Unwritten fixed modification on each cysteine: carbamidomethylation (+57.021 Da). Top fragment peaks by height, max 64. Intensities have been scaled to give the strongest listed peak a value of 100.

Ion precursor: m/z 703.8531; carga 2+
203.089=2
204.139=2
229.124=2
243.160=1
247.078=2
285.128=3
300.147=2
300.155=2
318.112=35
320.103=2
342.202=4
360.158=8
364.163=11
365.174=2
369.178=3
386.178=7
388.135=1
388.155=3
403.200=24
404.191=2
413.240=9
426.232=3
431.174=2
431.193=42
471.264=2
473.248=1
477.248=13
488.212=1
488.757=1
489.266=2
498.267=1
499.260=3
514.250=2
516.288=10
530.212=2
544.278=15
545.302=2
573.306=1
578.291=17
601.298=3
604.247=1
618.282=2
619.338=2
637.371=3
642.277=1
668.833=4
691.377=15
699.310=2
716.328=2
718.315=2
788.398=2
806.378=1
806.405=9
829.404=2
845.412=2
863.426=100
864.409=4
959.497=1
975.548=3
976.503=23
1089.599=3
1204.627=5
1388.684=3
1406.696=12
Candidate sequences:
* AMDLIGDLTLCGK	very high, 99%
Share of listed intensity explained: 79%
Bond coverage: 9 of 12
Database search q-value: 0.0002
Protein match: Multifunctional fusion protein (lpxC, B2UNL5)
Protein's organism: Akkermansia muciniphila
Neutral mass: 1405.692 Da
Fragment matches:
b2 203.09
b3 318.11
int. DLI 342.20
int. MDL 360.16
y3 364.16
a4 403.20
b4 431.19
y4 477.25
y9^2 488.76
b5 544.28
y10^2 545.30
a6 573.31
y5 578.29
b6 601.30
y6 691.38
b7 716.33
y7-H2O 788.40
y7 806.41
b8 829.40
y8-H2O 845.41
y8 863.43
y9-NH3 959.50
y9 976.50
y10 1089.60
y11 1204.63
precursor 1406.70

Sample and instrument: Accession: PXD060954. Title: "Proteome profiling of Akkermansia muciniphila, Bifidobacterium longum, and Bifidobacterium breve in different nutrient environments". The sample was prepared from Akkermansia muciniphila ATCC BAA-835. The protease here was trypsin. Note that the instrument was timsTOF Pro.